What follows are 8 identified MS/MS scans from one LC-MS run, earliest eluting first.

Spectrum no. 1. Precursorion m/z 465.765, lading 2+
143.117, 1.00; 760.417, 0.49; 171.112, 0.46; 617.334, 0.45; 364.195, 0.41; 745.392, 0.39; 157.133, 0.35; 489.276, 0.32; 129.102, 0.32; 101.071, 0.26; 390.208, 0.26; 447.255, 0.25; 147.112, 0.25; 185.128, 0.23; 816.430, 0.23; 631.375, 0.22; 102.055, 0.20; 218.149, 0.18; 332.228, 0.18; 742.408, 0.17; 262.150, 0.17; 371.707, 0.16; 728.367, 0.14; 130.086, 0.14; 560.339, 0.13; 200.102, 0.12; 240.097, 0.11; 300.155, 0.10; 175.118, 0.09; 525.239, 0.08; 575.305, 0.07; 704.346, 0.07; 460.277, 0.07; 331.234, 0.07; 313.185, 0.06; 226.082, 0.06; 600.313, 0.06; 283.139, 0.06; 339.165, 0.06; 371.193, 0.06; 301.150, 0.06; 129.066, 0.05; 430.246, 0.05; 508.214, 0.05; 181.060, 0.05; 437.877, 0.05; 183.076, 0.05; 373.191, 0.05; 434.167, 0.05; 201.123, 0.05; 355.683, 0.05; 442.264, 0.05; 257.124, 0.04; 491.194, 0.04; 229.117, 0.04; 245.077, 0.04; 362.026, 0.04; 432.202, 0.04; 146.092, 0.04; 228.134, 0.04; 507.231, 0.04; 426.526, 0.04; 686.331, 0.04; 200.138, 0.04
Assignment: LAQQVQSR isolated at M+1
ID confidence: very high
Interpreted peaks:
101.07	imm. Q
157.13	a(2)
175.12	y(1)
185.13	b(2)
262.15	y(2)
313.19	b(3)
364.20	y(6)-H2O²⁺
390.21	y(3)
489.28	y(4)
600.31	y(5)-NH3
617.33	y(5)
728.37	y(6)-NH3
745.39	y(6)
816.43	y(7)

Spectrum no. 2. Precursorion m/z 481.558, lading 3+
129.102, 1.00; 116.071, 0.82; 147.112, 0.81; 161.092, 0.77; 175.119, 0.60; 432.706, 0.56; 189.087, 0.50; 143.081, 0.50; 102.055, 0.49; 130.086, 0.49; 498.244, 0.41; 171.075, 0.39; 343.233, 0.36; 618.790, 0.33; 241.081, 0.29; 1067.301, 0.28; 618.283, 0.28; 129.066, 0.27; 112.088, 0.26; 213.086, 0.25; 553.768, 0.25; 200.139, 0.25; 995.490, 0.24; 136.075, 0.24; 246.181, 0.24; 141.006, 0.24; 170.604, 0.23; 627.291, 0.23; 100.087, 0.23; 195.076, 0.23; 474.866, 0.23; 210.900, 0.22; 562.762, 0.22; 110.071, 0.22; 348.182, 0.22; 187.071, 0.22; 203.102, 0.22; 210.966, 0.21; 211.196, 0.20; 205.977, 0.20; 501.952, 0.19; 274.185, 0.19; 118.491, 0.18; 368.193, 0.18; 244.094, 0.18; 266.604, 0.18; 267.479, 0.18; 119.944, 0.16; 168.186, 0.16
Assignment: STEEGDQTHNPVK isolated at M+1
ID confidence: very high
Interpreted peaks:
102.06	imm. E
110.07	imm. H
129.10	y(1)-H2O
130.09	y(1)-NH3
147.11	y(1)
161.09	a(2)
171.08	b(2)-H2O
189.09	b(2)
246.18	y(2)
343.23	y(3)
498.24	y(9)²⁺
553.77	y(10)-H2O²⁺
562.76	y(10)²⁺
618.28	y(11)-H2O²⁺
618.79	y(11)-H2O²⁺ iso1
627.29	y(11)²⁺
995.49	y(9)

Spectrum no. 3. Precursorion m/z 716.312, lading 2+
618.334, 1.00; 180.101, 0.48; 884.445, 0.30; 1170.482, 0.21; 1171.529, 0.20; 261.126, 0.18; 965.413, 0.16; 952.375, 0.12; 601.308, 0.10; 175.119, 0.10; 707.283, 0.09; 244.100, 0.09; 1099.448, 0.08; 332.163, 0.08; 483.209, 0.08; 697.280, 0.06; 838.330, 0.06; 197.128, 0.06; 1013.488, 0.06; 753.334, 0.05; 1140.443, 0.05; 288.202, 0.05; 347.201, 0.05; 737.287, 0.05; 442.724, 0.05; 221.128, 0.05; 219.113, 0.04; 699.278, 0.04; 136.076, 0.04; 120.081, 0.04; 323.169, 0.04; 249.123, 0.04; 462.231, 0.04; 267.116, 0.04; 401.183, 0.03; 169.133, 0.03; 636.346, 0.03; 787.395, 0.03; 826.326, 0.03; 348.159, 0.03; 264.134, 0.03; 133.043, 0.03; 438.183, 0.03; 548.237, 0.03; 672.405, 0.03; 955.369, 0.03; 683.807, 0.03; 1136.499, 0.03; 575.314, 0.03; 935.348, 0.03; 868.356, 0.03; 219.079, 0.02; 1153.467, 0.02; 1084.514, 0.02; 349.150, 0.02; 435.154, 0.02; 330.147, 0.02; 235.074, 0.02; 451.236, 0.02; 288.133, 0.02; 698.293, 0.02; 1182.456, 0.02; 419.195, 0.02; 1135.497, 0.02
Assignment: LM[+15.9949]AFNTC[+57.0215]DDATR isolated at M+1
ID confidence: high
Interpreted peaks:
120.08	imm. F
133.04	imm. C(cam)
175.12	y(1)
197.13	b(2)-CH4SO
261.13	b(2)
332.16	b(3)
347.20	y(3)
462.23	y(4)
683.81	prec-CH4SO²⁺
737.29	y(6)
838.33	y(7)
935.35	y(8)-NH3
952.38	y(8)
1099.45	y(9)
1170.48	y(10)

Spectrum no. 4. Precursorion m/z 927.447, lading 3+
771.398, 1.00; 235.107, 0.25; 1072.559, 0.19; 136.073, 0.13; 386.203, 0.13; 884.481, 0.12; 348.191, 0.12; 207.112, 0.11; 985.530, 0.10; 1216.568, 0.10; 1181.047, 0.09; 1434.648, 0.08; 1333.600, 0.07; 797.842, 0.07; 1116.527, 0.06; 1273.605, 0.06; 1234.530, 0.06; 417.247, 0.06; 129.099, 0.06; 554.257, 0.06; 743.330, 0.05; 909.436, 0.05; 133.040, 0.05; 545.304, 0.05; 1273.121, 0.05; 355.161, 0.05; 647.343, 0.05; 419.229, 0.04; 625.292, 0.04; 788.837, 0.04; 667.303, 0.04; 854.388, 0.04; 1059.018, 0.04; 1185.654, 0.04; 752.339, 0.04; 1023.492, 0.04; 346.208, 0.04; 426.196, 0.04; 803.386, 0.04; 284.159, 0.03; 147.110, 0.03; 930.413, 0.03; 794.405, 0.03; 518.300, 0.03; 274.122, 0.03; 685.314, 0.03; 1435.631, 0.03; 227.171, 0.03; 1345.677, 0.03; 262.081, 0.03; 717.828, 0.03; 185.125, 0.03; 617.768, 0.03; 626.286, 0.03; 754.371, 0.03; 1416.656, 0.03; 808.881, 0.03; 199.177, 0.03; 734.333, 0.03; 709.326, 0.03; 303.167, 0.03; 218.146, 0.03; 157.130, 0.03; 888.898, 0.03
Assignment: YALAEDAGDRGDVTC[+57.0215]LSTIPEQAQAK isolated at M+1
ID confidence: very high
Interpreted peaks:
207.11	a(2)
218.15	y(2)
235.11	b(2)
274.12	internal C[+57.0215]L
346.21	y(3)
348.19	b(3)
355.16	internal PEQ
386.20	y(7)²⁺
417.25	y(4)
419.23	b(4)
426.20	internal PEQA
545.30	y(5)
554.26	internal PEQAQ
617.77	b(12)²⁺
625.29	internal PEQAQA
667.30	b(13)²⁺
717.83	b(14)²⁺
734.33	b(7)
754.37	y(7)-NH3
771.40	y(7)
788.84	b(15)-H2O²⁺
797.84	b(15)²⁺
854.39	b(16)²⁺
884.48	y(8)
888.90	b(17)-H2O²⁺
985.53	y(9)
1023.49	y(19)²⁺
1059.02	y(20)²⁺
1072.56	y(10)
1116.53	y(21)²⁺
1181.05	y(22)²⁺
1185.65	y(11)
1216.57	y(23)²⁺
1234.53	b(12)
1273.12	y(24)²⁺
1333.60	b(13)
1345.68	y(12)
1434.65	b(14)

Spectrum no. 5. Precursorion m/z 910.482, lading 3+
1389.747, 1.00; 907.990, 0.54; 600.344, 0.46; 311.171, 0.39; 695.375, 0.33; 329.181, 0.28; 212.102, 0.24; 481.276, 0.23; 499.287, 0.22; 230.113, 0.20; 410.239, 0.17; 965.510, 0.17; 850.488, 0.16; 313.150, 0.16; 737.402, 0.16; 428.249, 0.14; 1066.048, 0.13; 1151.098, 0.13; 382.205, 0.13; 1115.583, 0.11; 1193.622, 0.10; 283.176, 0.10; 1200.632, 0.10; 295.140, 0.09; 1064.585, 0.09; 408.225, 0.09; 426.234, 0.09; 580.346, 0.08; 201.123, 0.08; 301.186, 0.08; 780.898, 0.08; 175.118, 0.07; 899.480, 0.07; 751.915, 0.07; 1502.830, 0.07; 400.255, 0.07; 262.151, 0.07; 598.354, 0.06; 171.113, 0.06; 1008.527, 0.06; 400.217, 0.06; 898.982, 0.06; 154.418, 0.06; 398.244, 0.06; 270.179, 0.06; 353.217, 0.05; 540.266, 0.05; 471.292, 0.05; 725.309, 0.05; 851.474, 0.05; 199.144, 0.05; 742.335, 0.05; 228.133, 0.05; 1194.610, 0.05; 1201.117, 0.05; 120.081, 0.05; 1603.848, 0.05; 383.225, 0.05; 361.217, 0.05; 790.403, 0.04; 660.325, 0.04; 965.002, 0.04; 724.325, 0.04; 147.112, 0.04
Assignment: GATVVAVDSNPNTLPVEVDLHPAAVSR isolated at M+1
ID confidence: very high
Interpreted peaks:
171.11	internal VA
175.12	y(1)
199.14	internal VV
201.12	internal TV
212.10	b(3)-H2O
230.11	b(3)
262.15	y(2)
270.18	internal VVA
295.14	internal PNT-H2O
301.19	a(4)
311.17	b(4)-H2O
313.15	internal PNT
329.18	b(4)
361.22	y(3)
400.26	a(5)
410.24	b(5)-H2O
426.23	internal PNTL
428.25	b(5)
471.29	a(6)
481.28	b(6)-H2O
499.29	b(6)
540.27	internal PVEVD
580.35	b(7)-H2O
598.35	b(7)
600.34	y(6)
695.38	y(13)²⁺
737.40	y(7)
751.92	y(14)²⁺
850.49	y(8)
898.98	y(17)-H2O²⁺
899.48	y(17)-NH3²⁺
907.99	y(17)²⁺
965.00	y(18)²⁺
965.51	y(9)
1008.53	y(19)²⁺
1064.59	y(10)
1066.05	y(20)²⁺
1115.58	y(21)²⁺
1151.10	y(22)²⁺
1193.62	y(11)
1200.63	y(23)²⁺
1389.75	y(13)
1502.83	y(14)

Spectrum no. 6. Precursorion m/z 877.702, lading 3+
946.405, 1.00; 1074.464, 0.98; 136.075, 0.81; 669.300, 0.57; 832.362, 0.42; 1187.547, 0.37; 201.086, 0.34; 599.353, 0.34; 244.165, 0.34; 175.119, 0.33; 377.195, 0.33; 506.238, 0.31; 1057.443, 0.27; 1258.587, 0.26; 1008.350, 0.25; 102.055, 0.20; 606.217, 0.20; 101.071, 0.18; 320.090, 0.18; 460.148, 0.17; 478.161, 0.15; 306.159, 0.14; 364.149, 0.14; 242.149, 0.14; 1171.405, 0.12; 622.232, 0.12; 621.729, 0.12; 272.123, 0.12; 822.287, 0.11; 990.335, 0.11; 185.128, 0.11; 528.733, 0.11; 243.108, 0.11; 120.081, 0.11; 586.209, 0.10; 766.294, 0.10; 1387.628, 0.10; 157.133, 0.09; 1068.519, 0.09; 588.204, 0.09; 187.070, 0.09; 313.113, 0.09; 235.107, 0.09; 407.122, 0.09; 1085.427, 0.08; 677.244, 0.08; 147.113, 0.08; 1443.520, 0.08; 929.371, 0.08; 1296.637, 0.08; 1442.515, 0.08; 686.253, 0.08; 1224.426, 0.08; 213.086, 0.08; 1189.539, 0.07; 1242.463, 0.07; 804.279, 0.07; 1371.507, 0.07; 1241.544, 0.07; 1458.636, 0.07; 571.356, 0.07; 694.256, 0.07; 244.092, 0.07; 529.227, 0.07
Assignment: DGM[+15.9949]SAQSEGEYAEALQNYYEAMR isolated at M+2
ID confidence: very high
Interpreted peaks:
101.07	imm. Q
102.06	imm. E
136.08	imm. Y
157.13	internal AL-CO
175.12	y(1)
185.13	internal AL
187.07	internal EG
201.09	internal AE
235.11	internal YA
242.15	internal LQ
243.11	internal QN
272.12	internal AEA
306.16	y(2)
320.09	b(3)
364.15	internal EYA
377.20	y(3)
407.12	b(4)
460.15	b(5)-H2O
478.16	b(5)
506.24	y(4)
528.73	y(8)-H2O²⁺
529.23	y(8)-NH3²⁺
588.20	b(6)-H2O
606.22	b(6)
669.30	y(5)
804.28	b(8)-H2O
822.29	b(8)
832.36	y(6)
929.37	y(7)-NH3
946.41	y(7)
990.34	b(10)-H2O
1008.35	b(10)
1057.44	y(8)-NH3
1074.46	y(8)
1187.55	y(9)
1242.46	b(12)
1258.59	y(10)
1371.51	b(13)
1387.63	y(11)

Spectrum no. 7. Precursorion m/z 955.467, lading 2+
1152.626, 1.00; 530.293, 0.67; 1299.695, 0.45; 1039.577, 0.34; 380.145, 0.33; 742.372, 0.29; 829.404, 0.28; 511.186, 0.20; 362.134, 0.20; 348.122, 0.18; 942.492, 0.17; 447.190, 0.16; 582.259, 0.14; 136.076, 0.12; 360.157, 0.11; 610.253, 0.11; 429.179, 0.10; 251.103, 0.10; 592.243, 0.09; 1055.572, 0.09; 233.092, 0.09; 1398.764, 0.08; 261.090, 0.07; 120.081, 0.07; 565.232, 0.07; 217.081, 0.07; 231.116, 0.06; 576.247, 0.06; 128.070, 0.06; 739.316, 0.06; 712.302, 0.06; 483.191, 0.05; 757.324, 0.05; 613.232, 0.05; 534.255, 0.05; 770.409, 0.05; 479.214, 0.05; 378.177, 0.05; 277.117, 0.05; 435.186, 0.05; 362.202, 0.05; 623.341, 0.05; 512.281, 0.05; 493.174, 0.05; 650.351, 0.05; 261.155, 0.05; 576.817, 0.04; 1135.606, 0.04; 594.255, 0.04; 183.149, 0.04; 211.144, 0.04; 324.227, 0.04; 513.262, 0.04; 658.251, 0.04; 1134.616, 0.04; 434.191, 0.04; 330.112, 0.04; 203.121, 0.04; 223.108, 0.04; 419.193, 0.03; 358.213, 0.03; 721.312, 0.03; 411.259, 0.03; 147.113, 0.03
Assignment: YSEMVFPILSPDPATNK isolated at M+1
ID confidence: high
Interpreted peaks:
120.08	imm. F
136.08	imm. Y
147.11	y(1)
183.15	internal PI-CO
203.12	internal MV-CO
211.14	internal PI
217.08	internal SE
223.11	a(2)
231.12	internal MV
233.09	b(2)-H2O
251.10	b(2)
261.09	internal EM
261.16	y(2)
324.23	internal PIL
330.11	internal SEM-H2O
348.12	internal SEM
358.21	internal FPI
360.16	internal EMV
362.13	b(3)-H2O
362.20	y(3)
380.15	b(3)
411.26	internal PILS
447.19	internal SEMV
483.19	a(4)
493.17	b(4)-H2O
511.19	b(4)
512.28	y(5)-H2O
513.26	y(5)-NH3
530.29	y(5)
576.82	y(11)²⁺
582.26	a(5)
592.24	b(5)-H2O
610.25	b(5)
623.34	internal PILSPD
650.35	y(12)²⁺
739.32	b(6)-H2O
742.37	y(7)
757.32	b(6)
829.40	y(8)
942.49	y(9)
1055.57	y(10)
1134.62	y(11)-H2O
1135.61	y(11)-NH3
1152.63	y(11)
1299.70	y(12)
1398.76	y(13)

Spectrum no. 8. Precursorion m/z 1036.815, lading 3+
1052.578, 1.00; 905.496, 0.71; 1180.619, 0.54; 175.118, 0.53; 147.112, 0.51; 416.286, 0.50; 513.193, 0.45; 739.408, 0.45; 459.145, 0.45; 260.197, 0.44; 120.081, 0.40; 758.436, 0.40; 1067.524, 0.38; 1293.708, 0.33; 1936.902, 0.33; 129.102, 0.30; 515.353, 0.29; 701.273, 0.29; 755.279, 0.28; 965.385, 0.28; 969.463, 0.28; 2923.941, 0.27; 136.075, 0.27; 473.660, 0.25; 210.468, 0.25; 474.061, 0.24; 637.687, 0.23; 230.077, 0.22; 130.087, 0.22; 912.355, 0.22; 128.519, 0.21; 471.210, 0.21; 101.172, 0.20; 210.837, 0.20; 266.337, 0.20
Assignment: DNNDLEAGPSGTPDGGADMLQFFNEVGVIK isolated at M+1
ID confidence: high
Interpreted peaks:
120.08	imm. F
129.10	y(1)-H2O
130.09	y(1)-NH3
147.11	y(1)
230.08	b(2)
260.20	y(2)
416.29	y(4)
459.15	b(4)
513.19	internal PDGGAD
515.35	y(5)
701.27	b(6)
755.28	b(7)-NH3
758.44	y(7)
905.50	y(8)
1052.58	y(9)
1180.62	y(10)
1293.71	y(11)

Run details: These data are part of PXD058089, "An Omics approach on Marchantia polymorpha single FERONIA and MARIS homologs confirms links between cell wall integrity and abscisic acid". The sample was sourced from Marchantia polymorpha. Sample details: run type: fraction series; material: thallus with rhizoids; pooled conditions: Tak-1, Tak-2, Mpfer-1, Mpmri-1; extract: strong cation exchange fractionation; fraction: SCX fraction 5. Proteolytic enzyme: trypsin. Run on Q Exactive Plus, fragmented with HCD.